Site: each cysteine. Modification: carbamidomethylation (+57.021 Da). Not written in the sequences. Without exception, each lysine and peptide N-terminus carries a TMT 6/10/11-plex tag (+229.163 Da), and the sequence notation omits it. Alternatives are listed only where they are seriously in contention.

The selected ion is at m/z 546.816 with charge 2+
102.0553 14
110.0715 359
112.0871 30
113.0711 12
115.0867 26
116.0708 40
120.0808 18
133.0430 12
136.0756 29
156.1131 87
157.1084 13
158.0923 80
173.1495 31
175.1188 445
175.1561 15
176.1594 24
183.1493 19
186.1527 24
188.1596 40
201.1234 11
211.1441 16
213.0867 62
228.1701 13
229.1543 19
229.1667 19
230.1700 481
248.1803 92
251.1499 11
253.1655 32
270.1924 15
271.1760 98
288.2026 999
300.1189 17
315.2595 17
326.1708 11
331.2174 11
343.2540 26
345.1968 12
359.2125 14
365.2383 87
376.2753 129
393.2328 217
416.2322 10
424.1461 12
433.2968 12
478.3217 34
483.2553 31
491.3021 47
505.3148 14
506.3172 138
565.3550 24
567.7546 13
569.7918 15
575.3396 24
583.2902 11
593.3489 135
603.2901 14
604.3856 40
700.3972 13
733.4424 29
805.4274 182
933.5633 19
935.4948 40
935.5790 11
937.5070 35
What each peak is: y1 +R (175.12), y2 +I (288.20), y6 (700.40), b1 +Y (393.23), b2 +L (506.32), b3 +S (593.35), b5 +PD (805.43), y1-H2O (157.11), y1-NH3 (158.09), y2-H2O (270.19), y2-NH3 (271.18), y4-NH3 (483.26), b3-H2O (575.34), a1 (365.24), a2 (478.32), a3 (565.36), int LS (201.12), int PD (213.09), int SPD (300.12), int PDI (326.17), imm. R-NH3 (112.09), imm. Y (136.08), cleaved tag (230.17)
Hits:
1. YLSPDIR (probable, 95%)
Mods: only the fixed ones
Elemental formula: C47[13C]4H82N11[15N]O14
Theoretical neutral mass: 1091.6178 Da
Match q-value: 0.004
Source protein: Collagen alpha-3(VI) chain (COL6A3, P12111)
Measured neutral mass: 1091.617 Da
Order not shown by the fragments: P4-D5

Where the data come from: Material from Homo sapiens was analysed. Cross-sectional case-control study comparing the corneal stroma proteome of eyes with low versus high myopia, using lenticules removed during small incision lenticule extraction surgery. Nine eyes per group were pooled into three mixtures per group, labelled with TMT and analysed together in one multiplex split into fractions; key proteins were validated by PRM. Experimental condition: run type: fraction series; material: corneal stroma tissue (surgical lenticule); clinical group: myopia; tmt channels: low myopia (3 pools) and high myopia (3 pools); fraction: fraction 5. Proteins were subjected to digestion with trypsin. Instrument used: Q Exactive. Fragmentation used: HCD.